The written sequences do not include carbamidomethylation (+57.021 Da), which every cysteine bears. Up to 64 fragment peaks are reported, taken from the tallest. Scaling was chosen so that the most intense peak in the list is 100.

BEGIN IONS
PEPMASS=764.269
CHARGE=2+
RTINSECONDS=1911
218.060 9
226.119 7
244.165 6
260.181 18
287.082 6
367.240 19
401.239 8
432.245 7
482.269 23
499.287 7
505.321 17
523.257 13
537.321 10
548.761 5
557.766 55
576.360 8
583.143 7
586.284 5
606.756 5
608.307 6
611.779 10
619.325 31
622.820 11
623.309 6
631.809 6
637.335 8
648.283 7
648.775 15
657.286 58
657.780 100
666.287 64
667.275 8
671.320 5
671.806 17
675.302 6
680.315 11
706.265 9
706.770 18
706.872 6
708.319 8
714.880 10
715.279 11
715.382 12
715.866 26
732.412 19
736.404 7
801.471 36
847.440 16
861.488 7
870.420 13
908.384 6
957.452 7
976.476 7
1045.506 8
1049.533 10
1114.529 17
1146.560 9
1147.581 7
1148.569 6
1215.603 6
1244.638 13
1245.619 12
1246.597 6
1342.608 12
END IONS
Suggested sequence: CGS(+79.97)S(+79.97)EDLHDSVR(+6.02)
Confidence: 0.99
PTMs: phosphorylation on S3, phosphorylation on S4 and a heavy SILAC label on R12
Calculated mass: 1526.5205 Da
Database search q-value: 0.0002
Source protein: Hepatoma-derived growth factor-related protein 2 (HDGFL2, Q7Z4V5)
Protein positions: 631-642
Order not fixed by the main ion series: C1-G2, S10-R12
Annotated peaks: 367.24 (y(3)) | 482.27 (y(4)) | 619.33 (y(5)) | 732.41 (y(6)) | 847.44 (y(7)) | 976.48 (y(8)) | 218.06 (b(2)) | 715.38 (y(6)-17) | 1045.51 (y(9)-98) | 523.26 (y(9)-98^2) | 606.76 (y(10)-98^2) | 287.08 (b(3)-98) | 715.28 (parent-98^2)

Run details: In terms of species, the sample is from Homo sapiens. Sample details: strain: Jurkat (CD22BBz CAR clone) co-incubated with NALM6; material: cells; time: 15 min co-incubation; extract: phosphopeptides (TiO2 and Fe-NTA enrichment); fraction: high pH fraction 6. The peptides come from proteins digested with trypsin. These are HCD spectra acquired on Q Exactive HF-X.